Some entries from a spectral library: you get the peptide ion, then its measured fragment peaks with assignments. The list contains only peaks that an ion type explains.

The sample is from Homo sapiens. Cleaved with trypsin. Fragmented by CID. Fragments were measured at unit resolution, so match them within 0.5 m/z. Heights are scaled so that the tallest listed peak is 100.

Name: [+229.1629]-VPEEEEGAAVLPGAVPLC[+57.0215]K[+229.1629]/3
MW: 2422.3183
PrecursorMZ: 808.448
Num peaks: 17
325.13 12 y3^2+
376.14 33 y1
377.11 11 y1 M+1
536.04 76 y2
571.47 74 b9^2+
592.14 11 y9^2+
620.70 59 b10^2+
677.79 64 y11^2+ or b11^2+
684.33 12 b4
746.34 100 y4
747.44 34 y4 M+1
754.24 15 b13^2+
795.30 14 b5-H2O
839.82 49 b15^2+
845.35 25 y5
1070.53 57 y8
1353.70 18 y11 or b11
Confidence in the match: confident

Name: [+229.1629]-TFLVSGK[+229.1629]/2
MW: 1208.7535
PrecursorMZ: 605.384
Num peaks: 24
303.23 8 a1
331.21 23 b1
376.31 30 y1
377.24 9 y1 M+1
433.38 31 y2
450.28 6 a2
460.42 7 b2-H2O
478.28 36 b2
520.24 71 y3
521.30 9 y3 M+1
563.29 9 a3
591.23 51 b3
592.22 7 b3 M+1
596.44 100 p-H2O^2+
619.29 48 y4
620.28 10 y4 M+1
662.30 7 a4
690.34 45 b4
732.33 35 y5
733.34 8 y5 M+1
777.30 17 b5
834.42 14 b6
879.42 39 y6
880.39 8 y6 M+1
Confidence in the match: confident

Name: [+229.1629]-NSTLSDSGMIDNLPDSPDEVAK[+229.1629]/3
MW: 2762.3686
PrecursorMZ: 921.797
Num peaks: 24
376.27 8 y1
444.38 2 y6^2+
447.39 14 y2
546.36 5 y3
593.91 40 y9^2+
645.18 7 b4
650.46 5 y10^2+
675.31 3 y4
764.94 4 y12^2+
780.54 8 b13-H2O^2+
789.50 100 b13^2+
821.47 3 y13^2+
830.37 2 b6-NH3
847.31 3 b6
887.58 17 y6
991.32 2 b8
1122.45 5 b9
1186.52 56 y9
1187.68 19 y9 M+1
1235.52 4 b10
1236.43 2 b10 M+1
1464.74 2 b12
1577.81 20 b13
1578.84 10 b13 M+1
Confidence in the match: confident

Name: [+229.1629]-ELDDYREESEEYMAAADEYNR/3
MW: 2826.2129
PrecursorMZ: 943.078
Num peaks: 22
359.22 3 b1
452.24 3 y3
472.41 3 b2
581.21 18 y4
582.17 7 y4 M+1
587.24 12 b3
702.26 66 b4
703.32 22 b4 M+1
767.18 4 y6
813.13 9 b11^2+
838.18 4 y7
894.73 12 b12^2+ or y15-H2O^2+
909.20 6 y8
910.21 4 y8 M+1
960.13 6 b13^2+
995.46 5 b14^2+
1040.29 3 y9
1063.91 100 y17^2+
1124.13 16 b17^2+
1203.41 4 y10
1204.44 3 y10 M+1
1548.68 2 y13
Confidence in the match: confident